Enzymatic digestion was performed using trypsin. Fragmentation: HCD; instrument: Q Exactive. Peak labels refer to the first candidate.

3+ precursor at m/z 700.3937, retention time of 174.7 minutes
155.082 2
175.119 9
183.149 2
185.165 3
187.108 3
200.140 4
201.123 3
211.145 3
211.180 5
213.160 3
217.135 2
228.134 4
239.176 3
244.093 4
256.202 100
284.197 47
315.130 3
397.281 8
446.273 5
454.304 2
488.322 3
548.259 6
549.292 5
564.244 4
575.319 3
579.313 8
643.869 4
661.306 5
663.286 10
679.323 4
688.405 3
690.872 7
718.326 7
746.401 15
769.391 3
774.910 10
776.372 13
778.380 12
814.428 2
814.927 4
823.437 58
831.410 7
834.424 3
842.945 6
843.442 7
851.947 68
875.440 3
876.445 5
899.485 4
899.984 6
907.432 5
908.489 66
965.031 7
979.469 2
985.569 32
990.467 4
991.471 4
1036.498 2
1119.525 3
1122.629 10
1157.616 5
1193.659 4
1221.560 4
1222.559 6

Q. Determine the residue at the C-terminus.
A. Arginine, written R.

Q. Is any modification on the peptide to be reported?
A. Yep: carbamidomethylation on the N-terminus.

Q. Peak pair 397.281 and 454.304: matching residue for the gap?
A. The observed gap, 57.023, agrees with the residue mass of glycine (G), 57.021.

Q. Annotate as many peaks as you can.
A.
256.20  a2+
851.95  y17++
908.49  y18++
823.44  y16++
284.20  b2+
985.57  y9+
746.40  y14++
1122.63  y10+
774.91  y15++
175.12  y1+
397.28  b3+
843.44  y17-NH3++
965.03  y19++
899.98  y18-NH3++
842.95  y17-H2O++
549.29  b11-NH3++
446.27  y4+
814.93  y16-NH3++
899.49  y18-H2O++
1193.66  y11+
688.41  y6+
201.12  internal-TV
185.17  internal-VL-CO
575.32  y5+
213.16  internal-VL
155.08  internal-GP
814.43  y16-H2O++
454.30  b4+

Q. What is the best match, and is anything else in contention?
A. [+57.0215]-LLLGPGPSNAHPTVLEALSR (85%)

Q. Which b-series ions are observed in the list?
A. b2, b3 and b4.

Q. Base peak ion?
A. m/z 256.202 is labelled a2+, which refers to the first 2 residues (LL), charge 1+, minus CO.

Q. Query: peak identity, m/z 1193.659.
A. m/z 1193.659 is y11+: the last 11 residues (AHPTVLEALSR), charge 1+.

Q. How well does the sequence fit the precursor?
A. By calculation the m/z is 700.3918, which means an error of +2.8 ppm.